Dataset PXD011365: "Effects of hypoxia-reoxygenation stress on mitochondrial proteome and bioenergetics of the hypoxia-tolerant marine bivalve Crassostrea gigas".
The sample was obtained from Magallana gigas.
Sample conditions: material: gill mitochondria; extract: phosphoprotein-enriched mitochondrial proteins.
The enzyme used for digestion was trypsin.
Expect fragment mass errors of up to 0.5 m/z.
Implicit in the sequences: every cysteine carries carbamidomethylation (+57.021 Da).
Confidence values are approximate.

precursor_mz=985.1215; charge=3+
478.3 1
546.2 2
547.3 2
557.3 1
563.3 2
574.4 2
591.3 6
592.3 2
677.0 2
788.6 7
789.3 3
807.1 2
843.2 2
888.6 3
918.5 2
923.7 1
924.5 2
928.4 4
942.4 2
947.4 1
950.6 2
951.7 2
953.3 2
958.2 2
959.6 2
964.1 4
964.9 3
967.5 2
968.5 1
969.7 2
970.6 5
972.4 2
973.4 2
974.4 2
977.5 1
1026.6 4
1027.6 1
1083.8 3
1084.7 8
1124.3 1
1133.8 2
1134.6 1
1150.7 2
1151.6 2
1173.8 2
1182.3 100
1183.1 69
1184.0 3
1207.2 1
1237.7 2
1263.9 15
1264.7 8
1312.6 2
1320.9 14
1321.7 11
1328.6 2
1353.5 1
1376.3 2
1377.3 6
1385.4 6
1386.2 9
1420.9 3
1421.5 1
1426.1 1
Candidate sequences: {"LAENYPVDLYYLM[Oxidation]DLSNSMADDKEK": "95%"}
PTMs: oxidation on M13
Formula: C129H197N29O46S2
Monoisotopic mass: 2952.3409 Da
Intensity explained: 45%
Cleavages seen: 9 of 24
Precursor neutral mass: 2952.343 Da
Peak identities: y20++ (1182.3); y21++ (1263.9); y22++ (1320.9); y20+++ (788.6); y23++ (1385.4); b5+ (591.3); y17++ (1026.6); y15++ (888.6); y24++ (1420.9); y19++ (1133.8); b20-H2O++ (1151.6); y12++ (677.0); b5+ 13C (592.3)